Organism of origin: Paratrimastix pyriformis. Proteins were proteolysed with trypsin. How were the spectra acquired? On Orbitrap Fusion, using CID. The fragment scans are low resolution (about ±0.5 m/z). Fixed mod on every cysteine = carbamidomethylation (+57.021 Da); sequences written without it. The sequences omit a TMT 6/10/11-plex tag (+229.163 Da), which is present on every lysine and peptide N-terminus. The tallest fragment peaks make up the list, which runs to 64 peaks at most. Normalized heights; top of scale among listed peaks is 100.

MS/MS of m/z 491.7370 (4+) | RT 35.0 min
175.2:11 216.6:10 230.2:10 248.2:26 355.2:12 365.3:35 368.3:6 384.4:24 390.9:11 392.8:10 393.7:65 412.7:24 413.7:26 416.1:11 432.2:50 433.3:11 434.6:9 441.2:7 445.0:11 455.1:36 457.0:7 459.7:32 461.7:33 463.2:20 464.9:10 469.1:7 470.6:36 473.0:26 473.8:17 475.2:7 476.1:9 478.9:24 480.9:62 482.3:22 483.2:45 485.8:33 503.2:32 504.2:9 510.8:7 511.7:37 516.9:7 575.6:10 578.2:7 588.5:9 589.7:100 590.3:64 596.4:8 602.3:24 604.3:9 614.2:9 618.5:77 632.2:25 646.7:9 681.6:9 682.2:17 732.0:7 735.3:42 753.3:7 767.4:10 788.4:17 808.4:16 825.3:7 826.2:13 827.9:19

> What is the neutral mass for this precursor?
The neutral mass is 1962.919 Da, from (m/z − 1.00728) × 4.

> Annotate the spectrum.
175.2 y1 +R, 432.2 y3 +PC, 216.6 y3^2, 503.2 y4 +A, 632.2 y5 +E, 365.3 y6^2 +P, 510.8 y9^2 +PHG, 646.7 y11^2 +DR, 682.2 y12^2 +A, 516.9 y14^3 +GE, 416.1 b2 +GE, 602.3 b4 +GE, 788.4 b6 +AD, 589.7 b9^2 +RPH, 618.5 b10^2 +G, 412.7 b10^3, 511.7 b13^3 +PEA, 614.2 y5-H2O, 393.7 b9^3 or y7^2, 473.0 b3 or b7^2, 433.3 y3 13C, 504.2 y4 13C

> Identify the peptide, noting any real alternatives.
GEGEADRPHGPEAPCR, probability 0.99

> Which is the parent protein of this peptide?
Conserved oligomeric Golgi complex subunit 1 (COG1) (PAPYR_441, A0ABQ8V0K5), residues 430 to 445.

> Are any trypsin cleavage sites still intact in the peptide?
No site was missed.

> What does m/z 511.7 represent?
The peak at m/z 511.7 is b13^3: the first 13 residues (GEGEADRPHGPEA), charge 3+.